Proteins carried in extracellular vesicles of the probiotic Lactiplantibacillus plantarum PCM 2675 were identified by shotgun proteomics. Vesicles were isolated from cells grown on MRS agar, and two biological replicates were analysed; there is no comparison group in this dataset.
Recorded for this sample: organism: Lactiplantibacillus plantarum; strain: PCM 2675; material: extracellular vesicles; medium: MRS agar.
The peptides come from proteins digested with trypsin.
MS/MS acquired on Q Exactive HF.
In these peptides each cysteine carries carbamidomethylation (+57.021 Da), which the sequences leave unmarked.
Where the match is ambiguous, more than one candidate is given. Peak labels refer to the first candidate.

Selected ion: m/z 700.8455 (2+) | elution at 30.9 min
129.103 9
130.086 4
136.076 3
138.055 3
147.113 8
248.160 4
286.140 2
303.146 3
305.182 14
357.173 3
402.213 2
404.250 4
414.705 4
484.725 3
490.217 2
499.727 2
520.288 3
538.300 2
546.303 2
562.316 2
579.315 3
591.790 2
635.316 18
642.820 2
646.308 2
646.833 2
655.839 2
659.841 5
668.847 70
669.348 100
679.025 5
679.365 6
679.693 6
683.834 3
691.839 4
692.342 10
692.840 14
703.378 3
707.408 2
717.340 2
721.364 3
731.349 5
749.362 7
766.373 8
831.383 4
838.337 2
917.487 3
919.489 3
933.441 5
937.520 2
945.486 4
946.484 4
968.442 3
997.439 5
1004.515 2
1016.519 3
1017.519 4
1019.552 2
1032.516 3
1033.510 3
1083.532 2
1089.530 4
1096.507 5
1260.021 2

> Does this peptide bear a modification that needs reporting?
Yes, the peptide carries deamidation on N5 and oxidation on M7.

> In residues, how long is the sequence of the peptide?
Residue count: 13.

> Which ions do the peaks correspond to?
147.113 → y1 +K
248.160 → y2 +T
305.182 → y3 +G
404.250 → y4 +V
562.316 → y6 +SA
766.373 → y8 +GM(ox)
520.288 → b4
635.316 → b5 +N(deam)
692.342 → b6 +G
997.439 → b9 +M(ox)SA
1096.507 → b10 +V
129.103 → y1-H2O
130.086 → y1-NH3
1017.519 → y11-CH4SO
303.146 → b2-NH3
402.213 → b3-NH3
933.441 → b9-CH4SO
490.217 → b9-H2O++
1032.516 → b10-CH4SO
1089.530 → b11-CH4SO
668.847 → p-CH4SO++
691.839 → p-H2O++
136.076 → Imm-Y
669.348 → p-CH4SO++ 13C
1033.510 → b10-CH4SO 13C

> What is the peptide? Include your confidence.
1. YRVTN(deam)GM(ox)SAVGTK (99%)